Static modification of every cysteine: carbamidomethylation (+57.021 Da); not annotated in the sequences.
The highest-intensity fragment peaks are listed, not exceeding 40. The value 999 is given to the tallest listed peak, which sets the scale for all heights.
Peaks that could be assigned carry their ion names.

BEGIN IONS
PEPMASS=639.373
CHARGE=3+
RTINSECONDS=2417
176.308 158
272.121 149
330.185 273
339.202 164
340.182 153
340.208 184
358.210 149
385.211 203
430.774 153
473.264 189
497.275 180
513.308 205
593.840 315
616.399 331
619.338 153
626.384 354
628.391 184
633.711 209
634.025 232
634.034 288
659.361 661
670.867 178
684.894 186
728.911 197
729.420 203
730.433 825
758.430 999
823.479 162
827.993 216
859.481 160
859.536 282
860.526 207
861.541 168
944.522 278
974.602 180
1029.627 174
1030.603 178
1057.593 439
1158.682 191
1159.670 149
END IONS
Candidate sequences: no peptide assigned

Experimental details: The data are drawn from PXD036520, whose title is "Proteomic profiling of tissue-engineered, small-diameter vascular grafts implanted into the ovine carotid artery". This sample is of Ovis aries origin. Proteomic profiling of biodegradable small-diameter tissue-engineered vascular grafts explanted from the sheep carotid artery after long-term implantation, to find molecular signatures of graft remodelling or failure. Grafts are compared with intact contralateral carotid arteries from the same animals. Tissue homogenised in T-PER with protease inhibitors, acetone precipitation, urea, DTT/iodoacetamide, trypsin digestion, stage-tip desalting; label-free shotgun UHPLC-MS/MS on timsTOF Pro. Protease used: trypsin. Instrument of acquisition: timsTOF Pro.